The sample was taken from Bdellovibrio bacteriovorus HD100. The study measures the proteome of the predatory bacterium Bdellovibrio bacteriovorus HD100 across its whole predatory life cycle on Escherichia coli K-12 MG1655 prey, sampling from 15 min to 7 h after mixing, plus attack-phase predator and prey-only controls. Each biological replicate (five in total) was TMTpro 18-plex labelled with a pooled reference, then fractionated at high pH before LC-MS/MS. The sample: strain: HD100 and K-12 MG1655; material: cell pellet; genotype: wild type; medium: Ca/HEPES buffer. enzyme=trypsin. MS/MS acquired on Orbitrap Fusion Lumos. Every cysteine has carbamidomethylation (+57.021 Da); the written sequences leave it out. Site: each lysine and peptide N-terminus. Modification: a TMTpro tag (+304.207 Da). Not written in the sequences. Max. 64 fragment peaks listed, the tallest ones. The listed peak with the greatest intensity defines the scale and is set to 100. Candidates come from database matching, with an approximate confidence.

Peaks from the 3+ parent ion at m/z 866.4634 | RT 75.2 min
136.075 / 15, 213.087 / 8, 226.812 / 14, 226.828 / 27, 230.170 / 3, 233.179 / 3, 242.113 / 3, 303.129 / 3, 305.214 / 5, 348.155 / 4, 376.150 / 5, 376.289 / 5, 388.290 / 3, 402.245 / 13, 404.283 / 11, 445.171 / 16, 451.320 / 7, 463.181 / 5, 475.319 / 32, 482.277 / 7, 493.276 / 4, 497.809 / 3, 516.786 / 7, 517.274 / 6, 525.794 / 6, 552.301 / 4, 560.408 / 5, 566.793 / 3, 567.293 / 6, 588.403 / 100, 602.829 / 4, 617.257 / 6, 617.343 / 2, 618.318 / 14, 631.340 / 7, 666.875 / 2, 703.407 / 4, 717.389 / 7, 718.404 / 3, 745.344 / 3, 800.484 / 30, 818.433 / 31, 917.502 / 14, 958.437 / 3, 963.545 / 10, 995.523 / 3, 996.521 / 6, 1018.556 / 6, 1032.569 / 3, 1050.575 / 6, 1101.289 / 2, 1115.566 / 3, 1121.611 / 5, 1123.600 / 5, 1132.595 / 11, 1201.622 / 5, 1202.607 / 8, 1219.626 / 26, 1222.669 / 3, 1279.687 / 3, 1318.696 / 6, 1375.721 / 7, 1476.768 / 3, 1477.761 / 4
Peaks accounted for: 402.245 y3+ +NLR; 517.274 y4+ +D; 618.318 y5+ +T; 717.389 y6+ +V; 818.433 y7+ +T; 917.502 y8+ +V; 1018.556 y9+ +T; 1132.595 y10+ +N; 566.793 y10++; 1219.626 y11+ +S; 1318.696 y12+ +V; 1375.721 y13+ +G; 1476.768 y14+ +T; 404.283 b1+ +V; 475.319 b2+ +A; 588.403 b3+ +I; 800.484 b5+ +PD; 963.545 b6+ +Y; 1050.575 b7+ +S; 1121.611 b8+ +A; 1222.669 b9+ +T; 1279.687 b10+ +G; 1115.566 y10-NH3+; 1201.622 y11-H2O+; 1202.607 y11-NH3+; 1032.569 b7-H2O+; 376.289 a1+; 560.408 a3+; 213.087 int(PD); 303.129 int(SNT); 376.150 int(PDY); 463.181 int(PDYS); 136.075 imm(Y); 305.214 cleaved tag; 1477.761 y14+ isotope
What it could be: {"VAIPDYSATGVSNTVTVTDNLR": "99%"}
PTMs: only the fixed ones
Molecular formula: C106[13C]7H186N28[15N]2O39
Monoisotopic mass: 2596.3669 Da
Error: +0.6 ppm
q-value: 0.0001